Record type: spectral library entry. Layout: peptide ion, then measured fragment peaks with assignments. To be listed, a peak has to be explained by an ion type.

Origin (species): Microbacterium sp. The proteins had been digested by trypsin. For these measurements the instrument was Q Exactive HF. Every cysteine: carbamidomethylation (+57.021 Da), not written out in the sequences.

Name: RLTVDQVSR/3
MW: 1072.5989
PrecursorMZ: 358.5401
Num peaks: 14
84.045 221 imm Q-NH3
86.097 578 imm L/I
88.040 318 imm D
175.119 273 y1
262.152 999 y2
270.193 196 b2
343.245 186 a3
361.220 744 y3
371.239 869 b3
442.316 274 a4
470.306 306 b4
472.251 242 y4-NH3
585.339 206 b5
604.300 198 y5
ID confidence: 99%

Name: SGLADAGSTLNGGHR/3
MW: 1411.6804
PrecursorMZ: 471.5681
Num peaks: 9
117.067 264 a2
145.060 273 b2
175.119 394 y1
187.071 389 internal AD
258.144 331 b3
426.221 369 y4
540.266 999 y5
754.382 290 y7
898.456 543 y9
ID confidence: 99%